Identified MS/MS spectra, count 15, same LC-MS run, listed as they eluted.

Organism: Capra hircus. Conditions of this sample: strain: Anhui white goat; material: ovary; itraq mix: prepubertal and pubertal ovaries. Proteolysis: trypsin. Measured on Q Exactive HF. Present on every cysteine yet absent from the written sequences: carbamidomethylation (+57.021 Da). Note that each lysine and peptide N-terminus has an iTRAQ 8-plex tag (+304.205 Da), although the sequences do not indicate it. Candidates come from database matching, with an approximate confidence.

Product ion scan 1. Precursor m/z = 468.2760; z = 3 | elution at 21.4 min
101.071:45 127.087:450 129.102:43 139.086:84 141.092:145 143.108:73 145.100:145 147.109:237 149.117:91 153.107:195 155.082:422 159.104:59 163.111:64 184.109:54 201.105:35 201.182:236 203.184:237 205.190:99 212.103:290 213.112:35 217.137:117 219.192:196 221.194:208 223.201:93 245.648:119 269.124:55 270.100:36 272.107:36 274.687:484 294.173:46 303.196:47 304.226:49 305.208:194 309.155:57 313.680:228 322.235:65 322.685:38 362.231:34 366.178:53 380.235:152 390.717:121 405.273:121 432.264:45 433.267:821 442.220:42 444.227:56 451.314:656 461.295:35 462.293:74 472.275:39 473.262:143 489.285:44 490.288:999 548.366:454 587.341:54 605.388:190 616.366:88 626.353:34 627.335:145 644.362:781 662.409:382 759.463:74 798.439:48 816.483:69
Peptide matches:
1. QGPGPGGPK, probability 0.99
Modified residues: only the fixed ones
Calculated monoisotopic mass: 1401.8190 Da
What each peak is:
101.071,immonium Q
127.087,internal-GP-CO
155.082,internal-GP
212.103,internal-GPG
269.124,internal-GPGG
274.687,y2++
303.196,y3++
305.208,intact tag
309.155,internal-GPGP
380.235,y5++
405.273,a1
433.267,b1
451.314,y1
462.293,a2
472.275,b2-H2O
473.262,b2-NH3
490.288,b2
548.366,y2
587.341,b3
605.388,y3
616.366,a4
626.353,b4-H2O
627.335,b4-NH3
644.362,b4
662.409,y4
759.463,y5
798.439,b6
816.483,y6

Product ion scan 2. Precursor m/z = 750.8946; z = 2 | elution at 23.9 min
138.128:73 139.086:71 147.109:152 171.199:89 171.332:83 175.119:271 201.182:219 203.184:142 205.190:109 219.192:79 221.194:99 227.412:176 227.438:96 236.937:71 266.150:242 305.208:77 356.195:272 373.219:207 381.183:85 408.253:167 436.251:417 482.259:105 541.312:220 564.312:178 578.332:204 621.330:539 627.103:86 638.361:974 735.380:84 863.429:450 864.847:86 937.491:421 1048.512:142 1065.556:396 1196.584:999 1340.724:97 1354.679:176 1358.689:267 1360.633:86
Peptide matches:
1. MQGQNPPAPTR, probability 0.99
Modified residues: only the fixed ones
Calculated monoisotopic mass: 1499.7822 Da
What each peak is:
175.119,y1
266.150,internal-PPA
356.195,y3-NH3
373.219,y3
408.253,a1
436.251,b1
541.312,y5
564.312,b2
621.330,b3
638.361,y6
735.380,y7-NH3
863.429,b5
937.491,y9
1048.512,y10-NH3
1065.556,y10

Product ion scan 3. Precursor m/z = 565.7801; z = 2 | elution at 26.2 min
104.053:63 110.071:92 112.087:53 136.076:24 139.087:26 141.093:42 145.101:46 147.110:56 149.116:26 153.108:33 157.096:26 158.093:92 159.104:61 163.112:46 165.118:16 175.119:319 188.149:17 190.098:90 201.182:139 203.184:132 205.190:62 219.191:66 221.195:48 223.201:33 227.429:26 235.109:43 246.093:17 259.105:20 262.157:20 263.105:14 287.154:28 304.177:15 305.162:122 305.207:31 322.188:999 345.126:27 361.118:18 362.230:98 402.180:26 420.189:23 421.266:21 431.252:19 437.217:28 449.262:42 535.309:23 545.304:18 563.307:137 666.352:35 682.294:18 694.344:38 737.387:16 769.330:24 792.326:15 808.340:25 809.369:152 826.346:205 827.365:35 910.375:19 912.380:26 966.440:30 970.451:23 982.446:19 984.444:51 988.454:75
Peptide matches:
1. GSNMDFR, probability 0.99
Modified residues: only the fixed ones
Calculated monoisotopic mass: 1129.5493 Da
What each peak is:
104.053,immonium M
112.087,immonium R-NH3
158.093,y1-NH3
175.119,y1
304.177,y2-H2O
305.162,y2-NH3
322.188,y2
361.118,internal-NMD
362.230,b1
420.189,y3-NH3
421.266,a2
431.252,b2-H2O
437.217,y3
449.262,b2
535.309,a3
545.304,b3-H2O
563.307,b3
666.352,a4
682.294,y5
694.344,b4
769.330,y6
809.369,b5

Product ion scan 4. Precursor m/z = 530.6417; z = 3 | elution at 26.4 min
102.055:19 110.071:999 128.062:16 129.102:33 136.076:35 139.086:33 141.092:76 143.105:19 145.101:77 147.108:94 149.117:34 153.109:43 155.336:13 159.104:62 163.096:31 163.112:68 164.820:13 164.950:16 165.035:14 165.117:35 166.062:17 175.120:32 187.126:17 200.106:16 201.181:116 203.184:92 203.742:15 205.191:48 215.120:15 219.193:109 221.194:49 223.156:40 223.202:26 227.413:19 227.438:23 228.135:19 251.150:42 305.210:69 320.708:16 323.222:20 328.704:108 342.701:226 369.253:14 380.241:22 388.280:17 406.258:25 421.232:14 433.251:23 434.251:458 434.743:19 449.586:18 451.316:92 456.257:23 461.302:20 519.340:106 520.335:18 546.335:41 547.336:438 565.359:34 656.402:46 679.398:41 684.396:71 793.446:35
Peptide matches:
1. ELHLNNNK, probability 0.99
Modified residues: only the fixed ones
Calculated monoisotopic mass: 1588.9147 Da
What each peak is:
102.055,immonium E
110.071,immonium H
223.156,internal-LH-CO
228.135,internal-LN
251.150,internal-LH
305.210,intact tag
342.701,b3++
406.258,a1
434.251,b1
451.316,y1
456.257,b5++
519.340,a2
547.336,b2
565.359,y2
656.402,a3
679.398,y3
684.396,b3
793.446,y4

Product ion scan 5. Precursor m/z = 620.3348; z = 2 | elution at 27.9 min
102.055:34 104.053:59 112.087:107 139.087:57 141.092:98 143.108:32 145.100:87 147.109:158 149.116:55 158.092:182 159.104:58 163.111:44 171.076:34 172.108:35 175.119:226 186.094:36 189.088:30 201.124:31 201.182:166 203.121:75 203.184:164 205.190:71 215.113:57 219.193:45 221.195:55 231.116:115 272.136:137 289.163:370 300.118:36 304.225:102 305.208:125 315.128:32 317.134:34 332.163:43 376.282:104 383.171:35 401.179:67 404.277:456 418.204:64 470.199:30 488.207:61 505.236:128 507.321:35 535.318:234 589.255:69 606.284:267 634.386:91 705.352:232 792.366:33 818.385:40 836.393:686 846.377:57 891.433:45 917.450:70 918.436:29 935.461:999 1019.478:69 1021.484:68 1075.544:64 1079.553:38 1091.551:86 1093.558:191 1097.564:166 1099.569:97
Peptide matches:
1. VMVTSEGGR, probability 0.99
Modified residues: only the fixed ones
Calculated monoisotopic mass: 1238.6596 Da
What each peak is:
102.055,immonium E
104.053,immonium M
112.087,immonium R-NH3
158.092,y1-NH3
171.076,internal-TS-H2O
175.119,y1
189.088,internal-TS
201.124,internal-VT
203.121,internal-MV-CO
215.113,y2-NH3
231.116,internal-MV
272.136,y3-NH3
289.163,y3
332.163,internal-MVT
376.282,a1
401.179,y4-NH3
404.277,b1
418.204,y4
488.207,y5-NH3
505.236,y5
535.318,b2
589.255,y6-NH3
606.284,y6
634.386,b3
705.352,y7
818.385,y8-H2O
836.393,y8

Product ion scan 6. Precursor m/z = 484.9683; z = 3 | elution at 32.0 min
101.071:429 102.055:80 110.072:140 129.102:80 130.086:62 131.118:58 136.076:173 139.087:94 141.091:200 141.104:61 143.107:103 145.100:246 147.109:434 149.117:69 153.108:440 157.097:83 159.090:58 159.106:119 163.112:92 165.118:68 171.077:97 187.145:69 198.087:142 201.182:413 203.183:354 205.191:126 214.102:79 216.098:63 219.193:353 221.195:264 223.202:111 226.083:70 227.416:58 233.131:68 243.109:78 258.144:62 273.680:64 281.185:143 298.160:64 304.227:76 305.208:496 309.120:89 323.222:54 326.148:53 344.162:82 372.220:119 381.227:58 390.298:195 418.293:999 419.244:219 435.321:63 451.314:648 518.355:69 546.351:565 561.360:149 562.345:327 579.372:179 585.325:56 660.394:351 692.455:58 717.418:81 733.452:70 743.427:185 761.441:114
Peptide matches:
1. IQNTLQK, probability 0.99
Modified residues: only the fixed ones
Calculated monoisotopic mass: 1451.8921 Da
What each peak is:
101.071,immonium Q
305.208,intact tag
390.298,a1
418.293,b1
451.314,y1
518.355,a2
546.351,b2
561.360,y2-H2O
562.345,y2-NH3
579.372,y2
660.394,b3
692.455,y3
743.427,b4-H2O
761.441,b4

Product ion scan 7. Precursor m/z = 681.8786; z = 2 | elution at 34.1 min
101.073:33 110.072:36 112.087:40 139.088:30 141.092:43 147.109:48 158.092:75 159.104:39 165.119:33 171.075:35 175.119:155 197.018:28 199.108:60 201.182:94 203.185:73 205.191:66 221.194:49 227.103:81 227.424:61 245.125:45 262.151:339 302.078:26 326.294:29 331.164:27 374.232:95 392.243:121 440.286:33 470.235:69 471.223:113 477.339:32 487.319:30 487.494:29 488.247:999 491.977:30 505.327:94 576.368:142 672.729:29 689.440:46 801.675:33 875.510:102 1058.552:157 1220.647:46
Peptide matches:
1. SLALADPESR, probability 0.99
Modified residues: only the fixed ones
Calculated monoisotopic mass: 1361.7457 Da
What each peak is:
112.087,immonium R-NH3
158.092,y1-NH3
175.119,y1
199.108,internal-PE-CO
227.103,internal-PE
245.125,y2-NH3
262.151,y2
392.243,b1
470.235,y4-H2O
471.223,y4-NH3
477.339,a2
487.319,b2-H2O
488.247,y4
505.327,b2
576.368,b3
689.440,b4
875.510,b6

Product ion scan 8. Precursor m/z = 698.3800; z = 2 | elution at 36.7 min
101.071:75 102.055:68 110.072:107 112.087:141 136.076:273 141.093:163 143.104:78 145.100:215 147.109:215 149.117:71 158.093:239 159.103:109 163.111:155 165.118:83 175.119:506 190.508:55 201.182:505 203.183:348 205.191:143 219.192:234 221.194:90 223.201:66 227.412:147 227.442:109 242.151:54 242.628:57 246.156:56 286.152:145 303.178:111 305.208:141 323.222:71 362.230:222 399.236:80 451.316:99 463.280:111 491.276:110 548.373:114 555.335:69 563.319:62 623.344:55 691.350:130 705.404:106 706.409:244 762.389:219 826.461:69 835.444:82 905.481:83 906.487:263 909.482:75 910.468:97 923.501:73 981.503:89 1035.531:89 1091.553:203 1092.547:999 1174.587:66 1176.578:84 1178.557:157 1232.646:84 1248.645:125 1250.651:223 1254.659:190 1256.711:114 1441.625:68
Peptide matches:
1. GEAEAFAIGAR, probability 0.99
Modified residues: only the fixed ones
Calculated monoisotopic mass: 1394.7461 Da
What each peak is:
102.055,immonium E
112.087,immonium R-NH3
158.093,y1-NH3
175.119,y1
242.151,internal-AIG
246.156,y2
286.152,y3-NH3
303.178,y3
362.230,b1
399.236,y4-NH3
463.280,a2
491.276,b2
691.350,b4
705.404,y7
762.389,b5
905.481,y9

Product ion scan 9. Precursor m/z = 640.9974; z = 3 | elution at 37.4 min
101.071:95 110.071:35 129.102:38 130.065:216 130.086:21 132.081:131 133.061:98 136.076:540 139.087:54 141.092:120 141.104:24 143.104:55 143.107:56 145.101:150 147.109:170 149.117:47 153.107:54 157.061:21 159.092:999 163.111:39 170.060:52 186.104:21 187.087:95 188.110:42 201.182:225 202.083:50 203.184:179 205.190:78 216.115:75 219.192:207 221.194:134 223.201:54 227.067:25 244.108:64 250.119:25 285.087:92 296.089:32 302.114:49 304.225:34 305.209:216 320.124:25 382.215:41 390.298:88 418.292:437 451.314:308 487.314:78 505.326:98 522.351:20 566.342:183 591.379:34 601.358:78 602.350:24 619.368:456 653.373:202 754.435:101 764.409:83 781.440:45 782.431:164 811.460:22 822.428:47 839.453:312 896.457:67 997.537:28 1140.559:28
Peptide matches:
1. ISNYGWDQSDK, probability 0.99
Modified residues: only the fixed ones
Calculated monoisotopic mass: 1919.9839 Da
What each peak is:
101.071,immonium Q
136.076,immonium Y
159.092,immonium W
202.083,internal-SN
244.108,internal-GW
302.114,internal-WD
305.209,intact tag
382.215,y4-H2O++
390.298,a1
418.292,b1
451.314,y1
487.314,b2-H2O
505.326,b2
566.342,y2
591.379,a3
601.358,b3-H2O
619.368,b3
653.373,y3
754.435,a4
782.431,b4
811.460,a5
822.428,b5-NH3
839.453,b5
896.457,y5
1140.559,b7

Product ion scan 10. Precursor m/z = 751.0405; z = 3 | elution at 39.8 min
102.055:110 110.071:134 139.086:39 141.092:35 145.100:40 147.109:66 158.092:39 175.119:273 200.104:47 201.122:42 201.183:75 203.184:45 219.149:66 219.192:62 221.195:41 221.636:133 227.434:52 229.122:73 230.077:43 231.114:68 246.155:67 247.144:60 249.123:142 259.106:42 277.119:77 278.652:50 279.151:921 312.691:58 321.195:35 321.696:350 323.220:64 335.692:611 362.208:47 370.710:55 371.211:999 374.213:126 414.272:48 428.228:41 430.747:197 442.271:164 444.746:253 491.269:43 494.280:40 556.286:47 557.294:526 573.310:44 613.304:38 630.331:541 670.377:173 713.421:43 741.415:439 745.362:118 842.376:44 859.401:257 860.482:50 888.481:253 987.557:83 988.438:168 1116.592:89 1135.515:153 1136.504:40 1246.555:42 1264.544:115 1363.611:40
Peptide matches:
1. HDIAFVEFENDGQAGAAR, probability 0.99
Modified residues: only the fixed ones
Calculated monoisotopic mass: 2250.0972 Da
What each peak is:
102.055,immonium E
110.071,immonium H
158.092,y1-NH3
175.119,y1
200.104,internal-QA
219.149,internal-FV-CO
221.636,b1++
230.077,internal-ND
246.155,y2
247.144,internal-FV
249.123,internal-EF-CO
259.106,internal-EF-H2O
277.119,internal-EF
279.151,b2++
335.692,b3++
362.208,b4-H2O++
371.211,b4++
374.213,y4
414.272,a1
428.228,y5-NH3
442.271,b1
444.746,b5++
494.280,b6++
556.286,y6-NH3
557.294,b2
573.310,y6
613.304,y7-NH3
630.331,y7
670.377,b3
713.421,a4
741.415,b4
745.362,y8
842.376,y9-NH3
859.401,y9
888.481,b5
987.557,b6
988.438,y10
1116.592,b7
1135.515,y11
1246.555,y12-H2O
1264.544,y12
1363.611,y13

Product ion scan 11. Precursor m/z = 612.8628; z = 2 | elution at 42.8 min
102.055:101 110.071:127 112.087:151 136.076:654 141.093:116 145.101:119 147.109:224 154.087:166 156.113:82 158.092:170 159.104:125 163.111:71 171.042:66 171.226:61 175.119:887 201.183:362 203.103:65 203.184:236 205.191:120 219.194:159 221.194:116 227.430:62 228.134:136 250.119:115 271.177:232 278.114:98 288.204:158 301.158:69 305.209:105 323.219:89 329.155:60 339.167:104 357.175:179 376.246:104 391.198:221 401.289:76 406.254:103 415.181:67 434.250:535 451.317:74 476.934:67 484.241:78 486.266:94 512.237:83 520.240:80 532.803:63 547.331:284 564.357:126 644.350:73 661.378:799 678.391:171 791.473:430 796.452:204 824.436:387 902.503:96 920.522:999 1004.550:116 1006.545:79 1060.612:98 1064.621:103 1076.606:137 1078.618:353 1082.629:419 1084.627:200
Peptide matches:
1. EINYILR, probability 0.98
Modified residues: only the fixed ones
Calculated monoisotopic mass: 1223.7181 Da
What each peak is:
102.055,immonium E
112.087,immonium R-NH3
136.076,immonium Y
158.092,y1-NH3
175.119,y1
228.134,internal-IN
250.119,internal-NY-CO
271.177,y2-NH3
278.114,internal-NY
288.204,y2
305.209,intact tag
391.198,internal-INY
401.289,y3
406.254,a1
434.250,b1
547.331,b2
564.357,y4
644.350,b3-NH3
661.378,b3
678.391,y5
791.473,y6
796.452,a4
824.436,b4

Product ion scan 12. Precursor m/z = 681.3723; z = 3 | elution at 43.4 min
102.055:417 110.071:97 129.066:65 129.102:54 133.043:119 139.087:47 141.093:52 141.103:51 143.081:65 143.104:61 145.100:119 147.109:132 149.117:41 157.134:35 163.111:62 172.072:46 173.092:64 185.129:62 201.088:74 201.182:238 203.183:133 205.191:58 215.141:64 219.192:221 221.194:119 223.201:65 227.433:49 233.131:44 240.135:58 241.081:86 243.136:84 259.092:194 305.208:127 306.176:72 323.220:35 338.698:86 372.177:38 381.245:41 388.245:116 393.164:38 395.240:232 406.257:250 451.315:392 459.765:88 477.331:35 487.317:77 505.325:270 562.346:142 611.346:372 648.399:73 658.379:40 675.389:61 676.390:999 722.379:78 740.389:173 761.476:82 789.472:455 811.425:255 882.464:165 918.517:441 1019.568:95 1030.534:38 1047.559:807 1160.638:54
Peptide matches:
1. TVGNIEELAAECK, probability 0.99
Modified residues: only the fixed ones
Calculated monoisotopic mass: 2041.0975 Da
What each peak is:
102.055,immonium E
133.043,immonium C(cam)
143.081,internal-AA
157.134,internal-LA-CO
172.072,internal-GN
185.129,internal-LA
241.081,internal-EE-H2O
259.092,internal-EE
306.176,y2++
372.177,internal-IEE
406.257,b1
451.315,y1
477.331,a2
487.317,b2-H2O
505.325,b2
562.346,b3
611.346,y2
648.399,a4
658.379,b4-H2O
676.390,b4
722.379,y3-H2O
740.389,y3
761.476,a5
789.472,b5
811.425,y4
882.464,y5
918.517,b6
1019.568,a7
1030.534,b7-NH3
1047.559,b7
1160.638,b8

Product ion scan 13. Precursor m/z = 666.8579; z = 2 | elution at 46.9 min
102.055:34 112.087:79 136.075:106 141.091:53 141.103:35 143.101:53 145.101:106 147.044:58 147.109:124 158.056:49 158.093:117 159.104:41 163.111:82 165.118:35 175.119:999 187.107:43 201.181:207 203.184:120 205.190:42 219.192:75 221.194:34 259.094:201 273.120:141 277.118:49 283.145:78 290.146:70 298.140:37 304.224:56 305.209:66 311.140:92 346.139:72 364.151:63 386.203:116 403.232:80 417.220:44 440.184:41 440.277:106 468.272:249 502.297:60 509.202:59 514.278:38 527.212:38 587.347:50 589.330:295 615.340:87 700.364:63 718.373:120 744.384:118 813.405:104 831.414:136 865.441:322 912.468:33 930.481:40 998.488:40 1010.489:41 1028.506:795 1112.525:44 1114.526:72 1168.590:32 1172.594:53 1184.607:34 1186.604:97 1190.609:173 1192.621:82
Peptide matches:
1. YFESVLDR, probability 0.99
Modified residues: only the fixed ones
Calculated monoisotopic mass: 1331.7028 Da
What each peak is:
102.055,immonium E
112.087,immonium R-NH3
136.075,immonium Y
158.093,y1-NH3
175.119,y1
187.107,internal-SV
273.120,y2-NH3
277.118,internal-FE
290.146,y2
346.139,internal-FES-H2O
364.151,internal-FES
386.203,y3-NH3
403.232,y3
440.277,a1
468.272,b1
502.297,y4
587.347,a2
589.330,y5
615.340,b2
700.364,y6-H2O
718.373,y6
744.384,b3
813.405,b4-H2O
831.414,b4
865.441,y7
912.468,b5-H2O
930.481,b5

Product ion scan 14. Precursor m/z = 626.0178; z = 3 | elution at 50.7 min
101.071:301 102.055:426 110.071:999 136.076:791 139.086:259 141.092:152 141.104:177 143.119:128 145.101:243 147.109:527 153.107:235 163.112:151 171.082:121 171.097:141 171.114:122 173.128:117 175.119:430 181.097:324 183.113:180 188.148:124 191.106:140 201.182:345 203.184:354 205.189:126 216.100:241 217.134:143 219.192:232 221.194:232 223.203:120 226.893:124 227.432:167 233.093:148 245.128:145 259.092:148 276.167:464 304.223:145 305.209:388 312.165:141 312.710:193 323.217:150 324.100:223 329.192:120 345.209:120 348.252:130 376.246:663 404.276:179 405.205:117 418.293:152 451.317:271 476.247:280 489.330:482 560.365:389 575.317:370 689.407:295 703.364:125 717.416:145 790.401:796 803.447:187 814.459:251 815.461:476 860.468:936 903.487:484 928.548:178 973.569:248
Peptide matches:
1. ALAEGGGILSQVAETR, probability 0.99
Modified residues: only the fixed ones
Calculated monoisotopic mass: 1875.0368 Da
What each peak is:
101.071,immonium Q
102.055,immonium E
175.119,y1
276.167,y2
305.209,intact tag
348.252,a1
376.246,b1
405.205,y3
476.247,y4
489.330,b2
560.365,b3
575.317,y5
689.407,b4
703.364,y6
790.401,y7
803.447,b6
860.468,b7
903.487,y8
973.569,b8

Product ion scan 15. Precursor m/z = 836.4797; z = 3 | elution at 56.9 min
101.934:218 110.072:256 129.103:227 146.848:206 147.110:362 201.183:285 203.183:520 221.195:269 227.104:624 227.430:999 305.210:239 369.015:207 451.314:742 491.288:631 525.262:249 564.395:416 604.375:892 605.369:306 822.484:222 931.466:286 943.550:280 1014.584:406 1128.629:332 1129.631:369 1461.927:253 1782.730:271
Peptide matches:
1. WLPLEANPEVTNQFLK, probability 0.90
Modified residues: only the fixed ones
Calculated monoisotopic mass: 2506.4045 Da
What each peak is:
305.210,intact tag
451.314,y1
491.288,b1
525.262,internal-PLEAN
564.395,y2
604.375,b2
822.484,y4-NH3
943.550,b5
1014.584,b6
1128.629,b7
1129.631,b7 M+1